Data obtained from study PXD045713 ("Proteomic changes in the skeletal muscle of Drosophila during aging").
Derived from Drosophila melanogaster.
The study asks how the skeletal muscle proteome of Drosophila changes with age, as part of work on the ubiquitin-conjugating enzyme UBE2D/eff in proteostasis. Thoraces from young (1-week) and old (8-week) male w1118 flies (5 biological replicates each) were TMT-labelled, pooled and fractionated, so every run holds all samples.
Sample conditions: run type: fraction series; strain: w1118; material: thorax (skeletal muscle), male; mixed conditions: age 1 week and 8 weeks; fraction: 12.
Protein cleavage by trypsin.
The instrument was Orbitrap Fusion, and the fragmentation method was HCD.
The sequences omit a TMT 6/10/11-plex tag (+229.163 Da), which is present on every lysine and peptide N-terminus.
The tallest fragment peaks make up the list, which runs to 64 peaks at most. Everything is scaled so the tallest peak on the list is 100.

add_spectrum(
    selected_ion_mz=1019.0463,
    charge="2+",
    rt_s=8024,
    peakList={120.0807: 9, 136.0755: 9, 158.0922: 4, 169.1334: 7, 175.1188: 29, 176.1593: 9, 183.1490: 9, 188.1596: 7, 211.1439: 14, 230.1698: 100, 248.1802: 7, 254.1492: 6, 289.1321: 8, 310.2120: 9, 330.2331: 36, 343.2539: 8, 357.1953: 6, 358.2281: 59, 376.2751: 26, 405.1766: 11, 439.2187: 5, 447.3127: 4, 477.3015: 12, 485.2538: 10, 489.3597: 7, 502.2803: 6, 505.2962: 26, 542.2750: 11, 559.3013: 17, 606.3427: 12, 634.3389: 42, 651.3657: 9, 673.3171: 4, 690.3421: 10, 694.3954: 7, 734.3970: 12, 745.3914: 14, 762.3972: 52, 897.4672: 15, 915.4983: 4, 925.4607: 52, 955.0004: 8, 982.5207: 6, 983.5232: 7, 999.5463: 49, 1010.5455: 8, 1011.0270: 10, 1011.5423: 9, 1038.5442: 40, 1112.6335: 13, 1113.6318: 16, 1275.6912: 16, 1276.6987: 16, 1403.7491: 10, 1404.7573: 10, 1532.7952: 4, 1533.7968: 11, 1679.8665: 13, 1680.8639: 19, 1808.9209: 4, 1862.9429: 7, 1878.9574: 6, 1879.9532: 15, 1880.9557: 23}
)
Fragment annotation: 175.12 y1 +R | 502.28 y4 +PVM | 559.30 y5 +G | 690.34 y6 +M | 999.55 y9 +PLV | 1112.63 y10 +L | 1275.69 y11 +Y | 1403.75 y12 +Q | 1532.80 y13 +E | 1679.87 y14 +F | 358.23 b1 +Q | 505.30 b2 +F | 634.34 b3 +E | 762.40 b4 +Q | 925.46 b5 +Y | 1038.54 b6 +L | 158.09 y1-NH3 | 289.13 y2-NH3 | 485.25 y4-NH3 | 542.28 y5-NH3 | 673.32 y6-NH3 | 982.52 y9-NH3 | 330.23 a1 | 477.30 a2 | 606.34 a3 | 734.40 a4 | 897.47 a5 | 1010.55 a6 | 183.15 int LP-CO | 211.14 int LP | 254.15 int GPV | 310.21 int PLV | 405.18 int FEQ | 120.08 imm(F) | 136.08 imm(Y) | 230.17 cleaved tag | 983.52 y9-NH3 13C | 1011.54 a6 13C | 1113.63 y10 13C | 1276.70 y11 13C | 1404.76 y12 13C | 1680.86 y14 13C
Best hit: QFEQYLPLVMGPVMR
Reliability: 0.99
Molecular formula: C91[13C]4H150N21[15N]O23S2 | Error: -0.5 ppm | Matched intensity: 80% | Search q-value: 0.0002 | Source protein: FI07923p (Karybeta3, Q9VN44) | Protein positions: 619-633 | Species: Drosophila melanogaster | Order not fixed by the main ion series: P7-V9, P12-M14